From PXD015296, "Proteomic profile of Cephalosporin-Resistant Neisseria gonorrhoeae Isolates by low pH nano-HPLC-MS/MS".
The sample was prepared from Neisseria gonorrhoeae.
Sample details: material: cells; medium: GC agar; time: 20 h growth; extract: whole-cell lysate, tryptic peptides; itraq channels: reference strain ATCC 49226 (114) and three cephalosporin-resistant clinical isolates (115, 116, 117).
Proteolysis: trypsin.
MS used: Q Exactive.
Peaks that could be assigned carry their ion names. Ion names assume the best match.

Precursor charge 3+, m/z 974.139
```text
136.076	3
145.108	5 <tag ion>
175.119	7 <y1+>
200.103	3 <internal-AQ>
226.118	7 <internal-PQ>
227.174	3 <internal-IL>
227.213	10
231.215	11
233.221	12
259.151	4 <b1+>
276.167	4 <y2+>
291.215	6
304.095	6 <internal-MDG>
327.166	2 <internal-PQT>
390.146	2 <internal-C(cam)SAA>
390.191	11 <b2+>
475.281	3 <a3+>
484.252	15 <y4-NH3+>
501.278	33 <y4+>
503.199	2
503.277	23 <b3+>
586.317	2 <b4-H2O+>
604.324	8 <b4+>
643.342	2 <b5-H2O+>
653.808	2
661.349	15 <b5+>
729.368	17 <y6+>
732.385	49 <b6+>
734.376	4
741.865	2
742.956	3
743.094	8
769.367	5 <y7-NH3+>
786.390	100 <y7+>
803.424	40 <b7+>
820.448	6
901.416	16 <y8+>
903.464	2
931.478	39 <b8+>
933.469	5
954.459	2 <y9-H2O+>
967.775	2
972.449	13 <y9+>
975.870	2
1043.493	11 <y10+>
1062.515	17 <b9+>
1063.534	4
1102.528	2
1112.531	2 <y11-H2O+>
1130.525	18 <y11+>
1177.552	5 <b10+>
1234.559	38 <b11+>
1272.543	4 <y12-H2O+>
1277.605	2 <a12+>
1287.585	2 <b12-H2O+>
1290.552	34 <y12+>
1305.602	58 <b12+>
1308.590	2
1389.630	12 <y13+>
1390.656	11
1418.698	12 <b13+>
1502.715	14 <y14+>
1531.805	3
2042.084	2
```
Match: (itraq4)-NMITGAAQMDGAILVC(cam)SAADGPMPQTR 0.99
Mods: an iTRAQ 4-plex tag on the N-terminus and carbamidomethylation on C16
Calculated monoisotopic mass: 2919.3833 Da
Matched intensity: 87%
Measured neutral mass: 2919.395 Da